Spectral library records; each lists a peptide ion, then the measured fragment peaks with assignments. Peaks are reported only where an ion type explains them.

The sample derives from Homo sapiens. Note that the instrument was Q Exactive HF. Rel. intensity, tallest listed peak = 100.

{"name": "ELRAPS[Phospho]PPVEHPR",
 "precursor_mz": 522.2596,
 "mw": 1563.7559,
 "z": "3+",
 "masses": [102.055,110.072,112.087,158.092,175.119,215.139,255.148,272.173,367.203,371.240,399.235,409.231,415.730,416.228,452.261,489.600,520.265,538.273,636.346,709.354,734.395,831.447],
 "heights": [20,23,8,7,42,13,14,37,41,20,7,24,9,17,22,10,9,38,43,6,100,7],
 "ion": ["a1","imm. H","imm. R-NH3","y1-NH3","y1","a2","y2-NH3","y2","b7-H3PO4^2","a3","b3","y3","b8-H3PO4^2","y7^2","b4-H2O","prec-H3PO4^3","y4-H2O","y4","b6-H3PO4","y12-H2O^2","y6","y7"]}
Match probability: 0.99

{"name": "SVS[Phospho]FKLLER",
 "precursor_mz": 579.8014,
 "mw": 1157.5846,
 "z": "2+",
 "masses": [112.088,120.081,159.113,175.119,187.108,256.129,417.246,437.762,487.295,530.331,530.812,658.425,805.491,874.515],
 "heights": [12,25,45,43,12,50,26,25,9,53,100,30,45,28],
 "ion": ["imm. R-NH3","imm. F","a2","y1","b2","b3-H3PO4","y3","y7-H3PO4^2","y8-H3PO4^2","y4","prec-H3PO4^2","y5","y6","y7-H3PO4"]}
Match probability: 0.99